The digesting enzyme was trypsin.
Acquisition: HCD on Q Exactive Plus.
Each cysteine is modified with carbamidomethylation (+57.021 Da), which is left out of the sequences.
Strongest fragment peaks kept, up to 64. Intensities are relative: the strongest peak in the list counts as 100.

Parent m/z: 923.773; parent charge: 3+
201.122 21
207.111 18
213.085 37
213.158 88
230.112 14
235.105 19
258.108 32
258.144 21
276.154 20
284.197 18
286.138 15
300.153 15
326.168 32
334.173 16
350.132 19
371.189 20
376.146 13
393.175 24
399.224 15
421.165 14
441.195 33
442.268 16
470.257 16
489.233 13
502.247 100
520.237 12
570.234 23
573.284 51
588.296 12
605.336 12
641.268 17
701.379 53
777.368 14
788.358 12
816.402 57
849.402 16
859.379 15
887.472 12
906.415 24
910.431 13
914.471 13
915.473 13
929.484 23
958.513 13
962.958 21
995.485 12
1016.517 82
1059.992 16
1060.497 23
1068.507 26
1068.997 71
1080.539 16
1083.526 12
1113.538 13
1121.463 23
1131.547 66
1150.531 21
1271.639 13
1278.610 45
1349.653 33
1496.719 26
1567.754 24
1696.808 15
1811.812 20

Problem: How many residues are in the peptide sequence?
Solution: Number of residues: 25.

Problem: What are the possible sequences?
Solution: VLADAYPDLN[+0.9840]Q[+0.9840]AFAFDSIDKAPEEK [high]

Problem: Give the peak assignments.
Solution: 201.122 is internal-SI | 207.111 is internal-AY-CO | 213.085 is internal-PD | 213.158 is b2 | 235.105 is internal-AY | 258.108 is internal-ADA | 258.144 is y2-H2O | 276.154 is y2 | 284.197 is b3 | 300.153 is internal-LAD | 326.168 is internal-PDL | 350.132 is internal-DAY | 371.189 is internal-LADA | 376.146 is internal-YPD | 399.224 is b4 | 441.195 is internal-PDLN[+0.9840] | 470.257 is b5 | 489.233 is internal-YPDL | 502.247 is y4 | 570.234 is internal-PDLN[+0.9840]Q[+0.9840] | 573.284 is y5 | 701.379 is y6 | 816.402 is y7 | 906.415 is y16++ | 929.484 is y8 | 962.958 is y17++ | 1016.517 is y9 | 1059.992 is y19-H2O++ | 1060.497 is y19-H2O++ isotope | 1068.997 is y19++ | 1113.538 is y10-H2O | 1131.547 is y10 | 1150.531 is y20++ | 1278.610 is y11 | 1349.653 is y12 | 1496.719 is y13 | 1567.754 is y14 | 1696.808 is y15 | 1811.812 is y16